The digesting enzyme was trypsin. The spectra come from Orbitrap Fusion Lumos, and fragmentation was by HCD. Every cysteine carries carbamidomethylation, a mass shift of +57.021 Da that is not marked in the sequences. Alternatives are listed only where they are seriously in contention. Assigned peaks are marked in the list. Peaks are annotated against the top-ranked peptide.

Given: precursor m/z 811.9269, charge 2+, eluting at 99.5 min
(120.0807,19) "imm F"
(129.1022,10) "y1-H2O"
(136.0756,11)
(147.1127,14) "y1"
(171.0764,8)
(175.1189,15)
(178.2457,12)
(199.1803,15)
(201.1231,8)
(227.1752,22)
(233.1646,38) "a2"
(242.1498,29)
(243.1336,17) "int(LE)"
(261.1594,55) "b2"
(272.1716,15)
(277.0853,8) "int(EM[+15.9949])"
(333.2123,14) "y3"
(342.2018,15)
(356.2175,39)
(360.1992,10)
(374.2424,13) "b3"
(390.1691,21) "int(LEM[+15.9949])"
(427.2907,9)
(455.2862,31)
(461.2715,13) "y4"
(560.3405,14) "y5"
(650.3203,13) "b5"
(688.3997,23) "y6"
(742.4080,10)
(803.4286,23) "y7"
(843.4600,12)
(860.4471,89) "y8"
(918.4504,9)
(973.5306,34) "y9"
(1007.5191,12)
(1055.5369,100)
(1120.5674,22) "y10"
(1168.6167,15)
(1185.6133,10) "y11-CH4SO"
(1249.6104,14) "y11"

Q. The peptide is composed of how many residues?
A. Peptide length = 14 residues.

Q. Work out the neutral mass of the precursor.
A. Using (m/z − 1.00728) × 2, the mass is 1621.839 Da.

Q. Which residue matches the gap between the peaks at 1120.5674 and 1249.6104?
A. With a residue mass of 129.0426, glutamate (E) matches the gap of 129.0430.

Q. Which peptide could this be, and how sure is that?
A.
1. LFLEM[+15.9949]IGN[+0.9840]QVQSVK | fairly high

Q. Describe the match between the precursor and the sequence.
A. By calculation the m/z is 811.9265, which means an error of +0.4 ppm.

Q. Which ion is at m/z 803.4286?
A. At m/z 803.4286: y7, corresponding to the last 7 residues (NQVQSVK), charge 1+.

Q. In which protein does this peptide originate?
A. Tumor necrosis factor receptor superfamily member 11B (TNFRSF11B, O00300), residues 384 to 397.